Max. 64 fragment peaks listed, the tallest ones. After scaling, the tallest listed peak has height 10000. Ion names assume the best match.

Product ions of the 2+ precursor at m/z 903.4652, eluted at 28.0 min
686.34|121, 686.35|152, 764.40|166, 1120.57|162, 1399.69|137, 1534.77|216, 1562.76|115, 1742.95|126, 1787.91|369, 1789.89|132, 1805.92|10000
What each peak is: prec (1805.92), y_13 (1534.77), y_6 (764.40), y_9 (1120.57), b_7 (686.35), b_13 (1399.69), b_14 (1562.76)
Ranked matches:
1. TGLKGNDGWIKNDYPK (0.90)
Modified residues: none; Molecular formula: C81H124N22O25; Monoisotopic mass: 1804.9108 Da; Precursor mass error: +2.8 ppm; Share of listed intensity explained: 94%; Neutral mass: 1804.916 Da

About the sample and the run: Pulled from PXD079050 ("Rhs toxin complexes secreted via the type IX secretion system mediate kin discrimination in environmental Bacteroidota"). The sample was taken from Chryseobacterium nematophagum. Sample details: material: culture supernatant (secreted proteins); genotype: wild type; time: overnight culture; extract: TCA precipitation. The proteins underwent trypsin digestion. Analysis was carried out on timsTOF HT.